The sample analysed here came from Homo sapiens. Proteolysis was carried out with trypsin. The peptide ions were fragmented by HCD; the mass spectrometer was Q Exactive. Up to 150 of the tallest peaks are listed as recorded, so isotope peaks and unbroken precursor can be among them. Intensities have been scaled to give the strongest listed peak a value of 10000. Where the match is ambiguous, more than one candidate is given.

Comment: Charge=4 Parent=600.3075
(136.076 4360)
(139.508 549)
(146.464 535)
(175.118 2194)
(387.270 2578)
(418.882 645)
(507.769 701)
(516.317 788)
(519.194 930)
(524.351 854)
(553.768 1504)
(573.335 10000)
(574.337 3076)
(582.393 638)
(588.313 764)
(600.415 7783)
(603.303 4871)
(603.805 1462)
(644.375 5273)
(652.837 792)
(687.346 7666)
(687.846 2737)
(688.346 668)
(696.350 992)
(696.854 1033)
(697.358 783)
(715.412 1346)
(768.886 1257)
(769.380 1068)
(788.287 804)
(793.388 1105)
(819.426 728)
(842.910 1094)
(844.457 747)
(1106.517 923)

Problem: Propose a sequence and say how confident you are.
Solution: DTPLEHHLYVVSYEAAGEIVR [very high]

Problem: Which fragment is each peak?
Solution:
m/z 175.12: y1
m/z 387.27: y3
m/z 516.32: y4
m/z 573.34: y5
m/z 644.38: y6
m/z 715.41: y7
m/z 844.46: y8
m/z 1106.52: b9
m/z 553.77: b9++
m/z 603.30: b10++
m/z 652.84: b11++
m/z 696.35: b12++
m/z 588.31: y11-H2O++
m/z 687.35: b12-H2O++
m/z 768.89: b13-H2O++
m/z 136.08: imm(Y)
m/z 574.34: y5 iso1
m/z 603.81: b10++ iso1
m/z 687.85: b12-H2O++ iso1
m/z 688.35: b12-H2O++ iso2
m/z 696.85: b12++ iso1
m/z 697.36: b12++ iso2

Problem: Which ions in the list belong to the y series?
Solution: y1, y3, y4, y5, y6, y7 and y8.

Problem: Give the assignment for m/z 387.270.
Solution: m/z: 387.270 | Ion: y3 | Description: the last 3 residues (IVR), charge 1+

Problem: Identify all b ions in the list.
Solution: b9, b10, b11 and b12.

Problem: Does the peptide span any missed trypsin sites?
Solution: Missed cleavages: none.